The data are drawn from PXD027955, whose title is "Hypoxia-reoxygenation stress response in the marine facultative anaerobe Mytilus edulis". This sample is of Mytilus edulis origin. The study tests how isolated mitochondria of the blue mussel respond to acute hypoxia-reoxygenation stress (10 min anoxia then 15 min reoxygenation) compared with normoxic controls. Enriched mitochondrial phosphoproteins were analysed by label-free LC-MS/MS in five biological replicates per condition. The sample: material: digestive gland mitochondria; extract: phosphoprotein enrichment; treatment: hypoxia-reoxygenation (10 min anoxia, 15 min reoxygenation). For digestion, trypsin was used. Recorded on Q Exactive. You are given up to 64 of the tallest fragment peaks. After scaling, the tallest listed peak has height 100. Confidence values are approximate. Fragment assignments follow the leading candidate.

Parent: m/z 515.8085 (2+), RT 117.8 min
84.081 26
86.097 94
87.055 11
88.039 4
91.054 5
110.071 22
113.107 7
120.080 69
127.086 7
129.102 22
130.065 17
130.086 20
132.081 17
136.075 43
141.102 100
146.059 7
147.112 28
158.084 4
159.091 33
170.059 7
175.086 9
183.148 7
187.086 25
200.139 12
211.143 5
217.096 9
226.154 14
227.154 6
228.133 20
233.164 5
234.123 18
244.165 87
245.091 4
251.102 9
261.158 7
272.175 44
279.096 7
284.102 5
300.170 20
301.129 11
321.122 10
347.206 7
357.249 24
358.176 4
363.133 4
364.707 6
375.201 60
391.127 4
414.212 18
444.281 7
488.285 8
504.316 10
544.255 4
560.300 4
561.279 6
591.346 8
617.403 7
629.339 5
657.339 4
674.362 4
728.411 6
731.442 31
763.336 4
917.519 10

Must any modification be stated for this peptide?
No, nothing to report.

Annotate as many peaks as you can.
[(84.081, "immonium K-NH3"), (86.097, "immonium L/I"), (110.071, "immonium H"), (120.080, "immonium F"), (129.102, "y1-H2O"), (130.086, "y1-NH3"), (136.075, "immonium Y"), (147.112, "y1"), (226.154, "y2-H2O"), (244.165, "y2"), (357.249, "y3"), (414.212, "b3"), (504.316, "y4"), (617.403, "y5"), (674.362, "b5")]

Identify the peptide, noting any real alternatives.
1. YLHIFIPK (very likely)

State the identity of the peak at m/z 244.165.
The peak at m/z 244.165 belongs to y2, i.e. the last 2 residues (PK), charge 1+.

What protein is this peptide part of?
Serpin domain-containing protein (MEDL_4029, A0A8S3PYQ1), residues 267 to 274.

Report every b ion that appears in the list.
b3 and b5.

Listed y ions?
y1, y2, y3, y4 and y5.